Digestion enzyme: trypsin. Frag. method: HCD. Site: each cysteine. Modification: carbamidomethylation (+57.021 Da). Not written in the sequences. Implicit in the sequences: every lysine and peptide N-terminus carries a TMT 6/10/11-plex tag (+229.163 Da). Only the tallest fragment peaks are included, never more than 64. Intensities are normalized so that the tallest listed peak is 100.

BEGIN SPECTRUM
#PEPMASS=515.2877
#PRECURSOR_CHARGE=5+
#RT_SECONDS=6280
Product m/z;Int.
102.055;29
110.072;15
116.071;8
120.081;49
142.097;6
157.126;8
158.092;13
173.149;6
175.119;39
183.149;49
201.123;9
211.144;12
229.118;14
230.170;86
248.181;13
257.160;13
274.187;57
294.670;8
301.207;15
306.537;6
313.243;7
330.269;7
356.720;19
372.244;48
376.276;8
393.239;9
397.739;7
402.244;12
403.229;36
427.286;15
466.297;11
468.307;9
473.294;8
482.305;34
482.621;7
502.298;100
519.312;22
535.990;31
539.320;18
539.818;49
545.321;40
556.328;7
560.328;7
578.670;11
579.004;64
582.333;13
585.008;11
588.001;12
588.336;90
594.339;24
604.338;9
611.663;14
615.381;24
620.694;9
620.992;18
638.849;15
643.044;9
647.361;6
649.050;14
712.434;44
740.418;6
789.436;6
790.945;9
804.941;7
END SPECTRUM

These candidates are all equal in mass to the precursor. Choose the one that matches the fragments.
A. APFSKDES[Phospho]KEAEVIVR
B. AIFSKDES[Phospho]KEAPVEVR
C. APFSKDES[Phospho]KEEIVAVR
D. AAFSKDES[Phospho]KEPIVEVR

It is D, AAFSKDES[Phospho]KEPIVEVR.

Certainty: secure, 98%
Marked peaks: 175.12 [y1] | 274.19 [y2] | 403.23 [y3] | 502.30 [y4] | 615.38 [y5] | 712.43 [y6] | 356.72 [y6^2] | 301.21 [b1] | 372.24 [b2] | 519.31 [b3] | 482.31 [b5^2] | 539.82 [b6^2] | 604.34 [b7^2] | 620.99 [b10^3] | 158.09 [y1-NH3] | 257.16 [y2-NH3] | 588.34 [b4-H2O] | 473.29 [b5-H2O^2] | 638.85 [b8-H3PO4^2] | 183.15 [internal-PI-CO] | 201.12 [internal-VE-CO] | 211.14 [internal-PI] | 229.12 [internal-VE] | 102.06 [immonium E] | 120.08 [immonium F] | 230.17 [tag ion]